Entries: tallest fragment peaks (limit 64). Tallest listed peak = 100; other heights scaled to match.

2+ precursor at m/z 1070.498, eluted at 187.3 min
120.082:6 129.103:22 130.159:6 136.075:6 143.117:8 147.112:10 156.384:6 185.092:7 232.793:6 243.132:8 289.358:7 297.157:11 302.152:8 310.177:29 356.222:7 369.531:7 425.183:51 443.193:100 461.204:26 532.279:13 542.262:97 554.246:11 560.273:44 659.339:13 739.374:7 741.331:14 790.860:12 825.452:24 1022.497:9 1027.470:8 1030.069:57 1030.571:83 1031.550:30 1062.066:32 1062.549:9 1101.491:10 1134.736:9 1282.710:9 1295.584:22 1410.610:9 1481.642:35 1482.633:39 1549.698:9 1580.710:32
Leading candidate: (-17.03)-QFTTVVADTGDFHAIDEYK 99%
Formula: C97H138N22O33; Theoretical neutral mass: 2138.9797 Da; Explained intensity: 58%; Cleavages seen: 9 of 18; Protein match: Transaldolase (TALDO1, P37837); Location: 20-38; Precursor neutral mass: 2138.981 Da; Order taken from the database: Q1-T4, T9-D11, F12-I15, D16-E17
Matched peaks:
| m/z | ion |
|---|---|
| 147.11 | y1 |
| 310.18 | y2 |
| 554.25 | y4 |
| 1022.50 | y8 |
| 1295.58 | y11 |
| 1410.61 | y12 |
| 1481.64 | y13 |
| 741.33 | y13 2+ |
| 1580.71 | y14 |
| 790.86 | y14 2+ |
| 461.20 | b4 |
| 560.27 | b5 |
| 659.34 | b6 |
| 129.10 | y1-H2O |
| 443.19 | b4-H2O |
| 542.26 | b5-H2O |
| 1101.49 | b11-NH3 |
| 532.28 | a5 |
| 120.08 | immonium F |
| 136.08 | immonium Y |
| 1482.63 | y13 M+1 |

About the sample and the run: The sample derives from Homo sapiens. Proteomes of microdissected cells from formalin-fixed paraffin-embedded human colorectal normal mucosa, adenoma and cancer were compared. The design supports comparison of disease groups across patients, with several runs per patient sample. For digestion, trypsin was used. MS2 fragmentation method: HCD.